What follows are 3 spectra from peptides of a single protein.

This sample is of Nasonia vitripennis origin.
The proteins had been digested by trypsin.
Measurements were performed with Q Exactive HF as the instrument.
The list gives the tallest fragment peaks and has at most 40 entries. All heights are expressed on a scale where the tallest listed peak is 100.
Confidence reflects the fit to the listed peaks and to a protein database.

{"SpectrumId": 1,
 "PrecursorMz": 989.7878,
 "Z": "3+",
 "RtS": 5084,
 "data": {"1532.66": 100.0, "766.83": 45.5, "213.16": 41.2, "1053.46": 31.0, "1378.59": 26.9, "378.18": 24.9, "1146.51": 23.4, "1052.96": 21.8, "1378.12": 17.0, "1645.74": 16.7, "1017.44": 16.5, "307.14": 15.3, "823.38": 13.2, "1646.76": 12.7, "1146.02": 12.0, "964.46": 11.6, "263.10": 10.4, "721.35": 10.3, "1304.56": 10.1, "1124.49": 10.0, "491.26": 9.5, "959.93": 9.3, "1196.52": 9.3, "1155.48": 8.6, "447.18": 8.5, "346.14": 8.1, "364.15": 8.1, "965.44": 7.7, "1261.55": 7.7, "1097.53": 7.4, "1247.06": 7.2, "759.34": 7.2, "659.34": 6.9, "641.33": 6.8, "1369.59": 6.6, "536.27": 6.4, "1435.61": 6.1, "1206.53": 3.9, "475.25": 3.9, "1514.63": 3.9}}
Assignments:
307.14: y2 +C(cam)K
378.18: y3 +A
491.26: y4 +I
721.35: y6 +TE
964.46: y8 +GW
1124.49: y9 +C(cam)
1261.55: y10 +H
1435.61: y12 +SS
1532.66: y13 +P
766.83: y13^2+
1645.74: y14 +L
823.38: y14^2+
959.93: y16^2+ +SW
1017.44: y17^2+ +D
1052.96: y18^2+ +A
1146.02: y19^2+ +W
1196.52: y20^2+ +T
1247.06: y21^2+ +T
1304.56: y22^2+ +D
213.16: b2 +VI
475.25: b4 +FD
1514.63: y13-H2O
1369.59: y23-NH3^2+
659.34: b6-H2O
263.10: internal FD
346.14: internal FDT-H2O
364.15: internal FDT
1053.46: y18^2+ M+1
Likeliest peptide: VIFDTTWADSWLPSSHC(cam)GWTEIAC(cam)K
Estimated probability: 0.99

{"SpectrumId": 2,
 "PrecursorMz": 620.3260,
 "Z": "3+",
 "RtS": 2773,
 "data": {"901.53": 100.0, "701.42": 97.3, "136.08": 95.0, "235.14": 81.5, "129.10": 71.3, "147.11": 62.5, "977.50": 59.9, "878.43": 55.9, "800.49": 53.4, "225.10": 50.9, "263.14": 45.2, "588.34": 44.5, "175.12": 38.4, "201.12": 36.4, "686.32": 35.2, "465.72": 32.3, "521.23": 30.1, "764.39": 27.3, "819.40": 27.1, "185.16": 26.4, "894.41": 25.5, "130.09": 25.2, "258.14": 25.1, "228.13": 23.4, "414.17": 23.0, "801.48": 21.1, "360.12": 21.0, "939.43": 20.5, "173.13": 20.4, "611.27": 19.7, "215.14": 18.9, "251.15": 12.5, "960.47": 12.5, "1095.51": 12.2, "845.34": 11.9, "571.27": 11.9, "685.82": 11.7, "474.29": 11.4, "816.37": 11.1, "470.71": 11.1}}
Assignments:
147.11: y1 +K
474.29: y4 +VVE
588.34: y5 +N
701.42: y6 +L
800.49: y7 +V
901.53: y8 +T
225.10: b2 +SH
845.34: b7
129.10: y1-H2O
130.09: y1-NH3
258.14: y2-H2O
414.17: b7-H2O^2+
470.71: b8-H2O^2+
521.23: b9-H2O^2+
571.27: b10-NH3^2+
Likeliest peptide: SHM(ox)KEDTLTVLNVVEK
Estimated probability: 0.99

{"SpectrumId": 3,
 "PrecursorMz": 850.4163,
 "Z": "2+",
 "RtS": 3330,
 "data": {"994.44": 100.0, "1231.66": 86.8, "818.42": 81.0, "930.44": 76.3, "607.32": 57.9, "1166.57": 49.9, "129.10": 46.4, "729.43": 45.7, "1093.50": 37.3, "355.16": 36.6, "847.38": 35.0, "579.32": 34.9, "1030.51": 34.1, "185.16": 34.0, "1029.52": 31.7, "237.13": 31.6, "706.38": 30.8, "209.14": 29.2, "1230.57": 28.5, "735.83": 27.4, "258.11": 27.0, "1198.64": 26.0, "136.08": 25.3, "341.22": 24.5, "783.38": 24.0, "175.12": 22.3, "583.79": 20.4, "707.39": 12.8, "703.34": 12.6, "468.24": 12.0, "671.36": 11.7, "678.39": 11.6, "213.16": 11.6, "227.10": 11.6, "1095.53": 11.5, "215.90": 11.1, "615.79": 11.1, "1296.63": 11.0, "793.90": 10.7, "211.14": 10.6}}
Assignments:
175.12: y1 +R
847.38: y6
994.44: y7 +F
1093.50: y8 +V
1230.57: y9 +H
615.79: y9^2+
213.16: b2 +LV
341.22: b3 +Q
607.32: b5 +EH
706.38: b6 +V
783.38: y6-CH4SO
930.44: y7-CH4SO
1029.52: y8-CH4SO
1166.57: y9-CH4SO
583.79: y9-CH4SO^2+
735.83: y11-NH3^2+
185.16: a2
579.32: a5
678.39: a6
818.42: prec-CH4SO^2+
136.08: immonium Y
1030.51: y8-CH4SO M+1
Likeliest peptide: LVQEHVFTFYM(ox)NR
Estimated probability: 0.99

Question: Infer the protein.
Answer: Peptidase A1 domain-containing protein (100116333, A0A7M7G666).

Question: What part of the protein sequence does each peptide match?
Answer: VIFDTTWADSWLPSSHCGWTEIACK (80-104), LVQEHVFTFYMNR (199-211), SHMKEDTLTVLNVVEK (229-244).

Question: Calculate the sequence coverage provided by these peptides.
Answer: Covered residues: 54/389 (14%).